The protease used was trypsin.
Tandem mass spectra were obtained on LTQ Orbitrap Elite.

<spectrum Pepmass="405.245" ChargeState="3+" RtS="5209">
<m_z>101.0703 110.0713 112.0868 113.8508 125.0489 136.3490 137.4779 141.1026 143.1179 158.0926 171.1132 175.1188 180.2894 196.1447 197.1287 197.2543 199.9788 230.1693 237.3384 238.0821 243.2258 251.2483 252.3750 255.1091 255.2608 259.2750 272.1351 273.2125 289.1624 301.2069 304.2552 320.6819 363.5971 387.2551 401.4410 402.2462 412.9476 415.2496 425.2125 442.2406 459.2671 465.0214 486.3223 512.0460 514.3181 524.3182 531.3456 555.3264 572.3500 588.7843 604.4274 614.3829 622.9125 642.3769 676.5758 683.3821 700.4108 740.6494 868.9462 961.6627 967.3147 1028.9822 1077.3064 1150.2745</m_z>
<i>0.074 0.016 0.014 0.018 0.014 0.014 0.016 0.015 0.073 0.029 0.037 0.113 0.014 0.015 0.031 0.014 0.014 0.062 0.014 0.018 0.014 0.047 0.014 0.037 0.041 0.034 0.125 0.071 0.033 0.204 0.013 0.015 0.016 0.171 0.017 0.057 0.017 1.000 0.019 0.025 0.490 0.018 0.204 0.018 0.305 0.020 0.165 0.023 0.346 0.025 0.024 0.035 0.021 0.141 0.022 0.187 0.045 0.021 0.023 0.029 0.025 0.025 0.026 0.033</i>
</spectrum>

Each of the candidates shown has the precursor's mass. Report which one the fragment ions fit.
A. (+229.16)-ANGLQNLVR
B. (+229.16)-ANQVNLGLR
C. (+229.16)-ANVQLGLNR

The answer is C.

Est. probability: 0.99
What each peak is: 415.2496 -> b2; 459.2671 -> y4; 572.3500 -> y5; 514.3181 -> b3; 301.2069 -> b1; 486.3223 -> a3; 683.3821 -> y6-NH3; 387.2551 -> a2; 642.3769 -> b4; 272.1351 -> y2-NH3; 175.1188 -> y1; 101.0703 -> immonium Q; 143.1179 -> int(LG-CO); 273.2125 -> a1; 230.1693 -> intact tag; 402.2462 -> y3; 700.4108 -> y6; 171.1132 -> int(LG); 614.3829 -> a4; 289.1624 -> y2; 158.0926 -> y1-NH3; 442.2406 -> y4-NH3; 555.3264 -> y5-NH3; 112.0868 -> immonium R-NH3